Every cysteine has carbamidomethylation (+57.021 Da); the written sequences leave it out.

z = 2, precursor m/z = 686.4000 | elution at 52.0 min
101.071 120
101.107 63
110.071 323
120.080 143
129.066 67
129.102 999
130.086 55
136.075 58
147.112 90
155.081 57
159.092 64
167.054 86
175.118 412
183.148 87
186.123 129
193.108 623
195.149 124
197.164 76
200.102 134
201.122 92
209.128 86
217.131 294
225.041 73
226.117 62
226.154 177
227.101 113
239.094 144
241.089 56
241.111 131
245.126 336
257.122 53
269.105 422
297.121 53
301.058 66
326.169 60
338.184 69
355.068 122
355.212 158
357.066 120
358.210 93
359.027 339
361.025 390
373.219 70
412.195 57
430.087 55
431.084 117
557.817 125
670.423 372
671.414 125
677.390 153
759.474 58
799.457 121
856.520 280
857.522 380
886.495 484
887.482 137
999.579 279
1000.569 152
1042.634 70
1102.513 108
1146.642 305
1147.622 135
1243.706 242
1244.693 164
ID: KPFISEPTALIR (0.99)
Chemical formula: C64H106N16O17; Theoretical neutral mass: 1370.7922 Da; Bond coverage: 7 of 11; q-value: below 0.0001; Protein: Homoserine dehydrogenase (hom, A0A0K2GJN8); Residues: 420-431; Species: Nitrospira moscoviensis; Observed mass: 1370.785 Da; Order taken from the database: P7-I11
Peak identities:
101.071 120 unknown
101.107 63 a1
110.071 323 unknown
120.080 143 Imm-F
129.066 67 unknown
129.102 999 unknown
130.086 55 unknown
136.075 58 unknown
147.112 90 unknown
155.081 57 unknown
159.092 64 unknown
167.054 86 unknown
175.118 412 y1
183.148 87 unknown
186.123 129 unknown
193.108 623 unknown
195.149 124 unknown
197.164 76 unknown
200.102 134 unknown
201.122 92 unknown
209.128 86 b2-NH3
217.131 294 unknown
225.041 73 unknown
226.117 62 unknown
226.154 177 b2
227.101 113 unknown
239.094 144 unknown
241.089 56 unknown
241.111 131 unknown
245.126 336 unknown
257.122 53 unknown
269.105 422 unknown
297.121 53 unknown
301.058 66 unknown
326.169 60 unknown
338.184 69 unknown
355.068 122 unknown
355.212 158 b3-H2O
357.066 120 unknown
358.210 93 internal PFI
359.027 339 unknown
361.025 390 unknown
373.219 70 b3
412.195 57 unknown
430.087 55 unknown
431.084 117 unknown
557.817 125 unknown
670.423 372 y6
671.414 125 unknown
677.390 153 parent-H2O++
759.474 58 unknown
799.457 121 y7
856.520 280 unknown
857.522 380 unknown
886.495 484 y8
887.482 137 unknown
999.579 279 y9
1000.569 152 unknown
1042.634 70 unknown
1102.513 108 unknown
1146.642 305 y10
1147.622 135 unknown
1243.706 242 y11
1244.693 164 unknown

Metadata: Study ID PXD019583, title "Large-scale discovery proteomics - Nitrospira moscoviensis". Sample origin: Nitrospira moscoviensis. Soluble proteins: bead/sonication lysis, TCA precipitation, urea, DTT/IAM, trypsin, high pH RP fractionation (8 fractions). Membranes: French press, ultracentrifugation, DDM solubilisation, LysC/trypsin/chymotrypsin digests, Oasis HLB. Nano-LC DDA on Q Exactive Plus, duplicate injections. Recorded for this sample: run type: fraction series; strain: M-1; genome: NZ_CP011801.1; material: cells; medium: NOB mineral salts medium with nitrite; setting: membrane bioreactor, steady state; extract: soluble protein fraction, high pH reversed-phase fractionated; fraction: high pH fraction 6. For digestion, trypsin was used.